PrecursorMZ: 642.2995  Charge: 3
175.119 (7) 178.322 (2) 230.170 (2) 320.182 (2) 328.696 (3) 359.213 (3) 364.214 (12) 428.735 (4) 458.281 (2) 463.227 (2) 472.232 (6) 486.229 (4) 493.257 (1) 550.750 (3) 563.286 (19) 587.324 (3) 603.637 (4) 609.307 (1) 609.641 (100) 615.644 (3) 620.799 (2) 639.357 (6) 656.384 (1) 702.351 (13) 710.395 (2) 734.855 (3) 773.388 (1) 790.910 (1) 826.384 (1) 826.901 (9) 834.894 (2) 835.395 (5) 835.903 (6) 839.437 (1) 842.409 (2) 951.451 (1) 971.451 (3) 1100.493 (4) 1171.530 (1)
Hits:
1. (+229.16)-EVEDAS(+79.97)EEAPLRDR, probability 0.99
Monoisotopic mass: 1923.8778 Da
Precursor mass error: -0.6 ppm
Explained intensity: 83%
Bonds covered: 10 of 13
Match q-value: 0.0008
Measured neutral mass: 1923.877 Da
Annotated peaks: 175.119 [y1], 230.170 [tag ion], 320.182 [y5-NH3 2+], 328.696 [y5 2+], 359.213 [b1], 364.214 [y6 2+], 428.735 [y7 2+], 458.281 [b2], 493.257 [y8 2+], 563.286 [y10-H3PO4 2+], 587.324 [b3], 609.641 [p-H3PO4 3+], 620.799 [y11-H3PO4 2+], 639.357 [y5-NH3], 656.384 [y5], 702.351 [b4], 710.395 [y6-NH3], 734.855 [y13-H3PO4 2+], 773.388 [b5], 826.901 [b13-H3PO4 2+], 839.437 [y7-NH3], 842.409 [b6-H3PO4], 971.451 [b7-H3PO4], 1100.493 [b8-H3PO4], 1171.530 [b9-H3PO4]

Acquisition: Organism of origin: Mus musculus. Sample details: strain: C57BL/6J; material: quadriceps muscle; extract: TiO2 phosphopeptide enrichment (acetyl-lysine flow-through); sex: female; mixed groups: young, aged, aged + Corylin, pooled reference. Digestion of the proteins employed trypsin. The measurements were made on Orbitrap Fusion Lumos.